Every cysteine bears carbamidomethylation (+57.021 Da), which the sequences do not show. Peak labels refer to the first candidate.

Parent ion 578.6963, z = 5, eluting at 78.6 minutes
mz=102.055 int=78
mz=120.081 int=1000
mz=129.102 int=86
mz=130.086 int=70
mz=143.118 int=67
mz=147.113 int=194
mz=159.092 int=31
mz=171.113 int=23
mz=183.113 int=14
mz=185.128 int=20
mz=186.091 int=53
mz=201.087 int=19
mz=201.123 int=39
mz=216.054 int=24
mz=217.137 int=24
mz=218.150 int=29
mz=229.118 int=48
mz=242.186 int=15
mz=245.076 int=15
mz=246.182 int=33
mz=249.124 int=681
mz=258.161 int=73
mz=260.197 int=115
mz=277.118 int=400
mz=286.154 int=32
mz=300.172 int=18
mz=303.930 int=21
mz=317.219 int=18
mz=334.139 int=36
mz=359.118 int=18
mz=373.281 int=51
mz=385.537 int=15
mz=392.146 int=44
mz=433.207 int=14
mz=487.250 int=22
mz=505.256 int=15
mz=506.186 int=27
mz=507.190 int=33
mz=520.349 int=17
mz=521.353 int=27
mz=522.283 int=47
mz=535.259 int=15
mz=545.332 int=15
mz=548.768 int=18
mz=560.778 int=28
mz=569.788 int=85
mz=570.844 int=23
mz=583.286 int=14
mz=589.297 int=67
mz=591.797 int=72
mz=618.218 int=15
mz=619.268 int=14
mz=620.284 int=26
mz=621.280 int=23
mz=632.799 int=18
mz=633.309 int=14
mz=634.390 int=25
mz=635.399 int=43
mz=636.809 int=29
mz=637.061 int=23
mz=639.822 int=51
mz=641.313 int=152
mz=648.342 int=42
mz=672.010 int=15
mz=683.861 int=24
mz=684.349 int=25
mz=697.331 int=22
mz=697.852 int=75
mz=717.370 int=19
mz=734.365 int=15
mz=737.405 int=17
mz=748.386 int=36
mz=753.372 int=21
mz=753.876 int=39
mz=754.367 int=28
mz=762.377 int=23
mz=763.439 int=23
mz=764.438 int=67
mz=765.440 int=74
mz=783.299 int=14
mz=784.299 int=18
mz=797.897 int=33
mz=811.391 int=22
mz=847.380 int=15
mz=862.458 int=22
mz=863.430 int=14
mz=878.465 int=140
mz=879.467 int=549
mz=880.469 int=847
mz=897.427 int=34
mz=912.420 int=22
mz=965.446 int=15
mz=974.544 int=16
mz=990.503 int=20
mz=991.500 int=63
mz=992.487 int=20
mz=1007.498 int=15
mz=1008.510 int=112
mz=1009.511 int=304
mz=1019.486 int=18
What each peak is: 120.081 is immonium F, 147.113 is y1+, 641.313 is y12++, 129.102 is y1-H2O+, 102.055 is immonium E, 697.852 is y13++, 258.161 is a2+, 591.797 is b10++, 130.086 is y1-NH3+, 639.822 is b11-NH3++, 648.342 is b11++, 753.876 is y14-NH3++, 201.123 is y2-NH3+, 748.386 is b13++, 797.897 is y15++, 286.154 is b2+, 159.092 is immonium W, 218.150 is y2+, 683.861 is b12++, 762.377 is y14++, 753.372 is y14-H2O++, 717.370 is y7+, 548.768 is y10++, 632.799 is y12-NH3++, 317.219 is y3+, 535.259 is b9++, 545.332 is y5+, 583.286 is b10-NH3++
Top candidate: WVGGKHPCFIIAEIGQNHQGDIDVAK
Confidence: 0.99
Elemental formula: C129H197N37O37S; Calculated mass: 2888.4392 Da; Precursor mass error: +2.1 ppm; Bond coverage: 13 of 25; Source protein: N-acetylneuraminate-9-phosphate synthase (Nans, Q99J77); Position in protein: 12-37; Order taken from the database: W1-V2, G3-F9, G15-Q16, N17-Q19, G20-D21, I22-D23
Likely also present: FEDENFILK (2+, m/z 577.79): 260.197 is y2+, 277.118 is b2+, 373.281 is y3+, 392.146 is b3+, 520.349 is y4+, 634.390 is y5+, 763.439 is y6+, 878.465 is y7+

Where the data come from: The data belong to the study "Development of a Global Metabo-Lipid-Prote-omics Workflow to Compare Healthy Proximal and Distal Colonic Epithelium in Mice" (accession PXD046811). Biological source: Mus musculus. Protein cleavage by trypsin. Acquisition: HCD on Q Exactive HF-X.